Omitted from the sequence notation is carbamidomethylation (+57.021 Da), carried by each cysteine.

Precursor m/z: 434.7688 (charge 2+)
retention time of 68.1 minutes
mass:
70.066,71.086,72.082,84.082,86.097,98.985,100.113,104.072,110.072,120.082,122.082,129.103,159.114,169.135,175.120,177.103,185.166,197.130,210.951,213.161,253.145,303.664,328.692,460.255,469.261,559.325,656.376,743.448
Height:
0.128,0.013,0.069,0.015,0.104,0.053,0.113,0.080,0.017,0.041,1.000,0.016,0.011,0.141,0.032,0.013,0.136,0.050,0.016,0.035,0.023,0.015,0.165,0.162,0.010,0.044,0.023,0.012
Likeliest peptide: LVPVGLDR (99%)
Modifications: none | Molecular formula: C39H69N11O11 | Calculated mass: 867.5178 Da | Share of listed intensity explained: 35% | Bond coverage: 4 of 7 | Measured neutral mass: 867.523 Da
Fragment ions:
imm(P): 70.066
imm(V): 72.082
imm(L/I): 86.097
y1: 175.120
a2: 185.166
b2: 213.161
y6++: 328.692
y4: 460.255
y5: 559.325
y6: 656.376

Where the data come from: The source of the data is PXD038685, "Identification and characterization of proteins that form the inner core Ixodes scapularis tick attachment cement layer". Species in the dataset: Ixodes scapularis and Oryctolagus cuniculus. Recorded for this sample: extract: urea protein extract, trypsin digest. The sample was digested using trypsin. The instrument was Q Exactive HF.